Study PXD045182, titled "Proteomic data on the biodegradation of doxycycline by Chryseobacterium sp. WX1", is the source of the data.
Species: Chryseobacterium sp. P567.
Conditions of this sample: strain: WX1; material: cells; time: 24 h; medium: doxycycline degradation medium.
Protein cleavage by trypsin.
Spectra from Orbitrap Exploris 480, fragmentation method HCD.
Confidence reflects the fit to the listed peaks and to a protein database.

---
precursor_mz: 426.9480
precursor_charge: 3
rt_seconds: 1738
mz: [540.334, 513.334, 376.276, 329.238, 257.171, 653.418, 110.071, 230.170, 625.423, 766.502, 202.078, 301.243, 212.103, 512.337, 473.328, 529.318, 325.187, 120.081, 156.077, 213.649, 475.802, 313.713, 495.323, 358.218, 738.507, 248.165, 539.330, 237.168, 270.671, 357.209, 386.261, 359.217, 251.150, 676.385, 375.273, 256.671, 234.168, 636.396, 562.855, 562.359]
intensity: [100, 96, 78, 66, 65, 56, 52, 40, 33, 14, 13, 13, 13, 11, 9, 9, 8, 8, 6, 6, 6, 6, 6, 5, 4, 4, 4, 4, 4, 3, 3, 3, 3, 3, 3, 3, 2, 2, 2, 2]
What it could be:
1. (+229.16)-VPNLLHK(+229.16), 0.98
Modified residues: a TMT 6/10/11-plex tag on the N-terminus and a TMT 6/10/11-plex tag on K7
Theoretical neutral mass: 1277.8225 Da
Intensity explained: 87%
Backbone bonds with an ion: 5 of 6
Source protein: GNAT family N-acetyltransferase (EU348_10545, A0A411DMJ9)
Residues: 584-590
Peaks accounted for: 540.334 is b3, 513.334 is y2, 376.276 is y1, 329.238 is b1, 257.171 is y2 2+, 653.418 is b4, 110.071 is immonium H, 230.170 is intact tag, 625.423 is a4, 766.502 is b5, 301.243 is a1, 212.103 is internal-PN, 512.337 is a3, 325.187 is internal-PNL, 475.802 is y6 2+, 313.713 is y3 2+, 495.323 is y2-H2O, 738.507 is a5, 251.150 is internal-LH, 636.396 is b4-NH3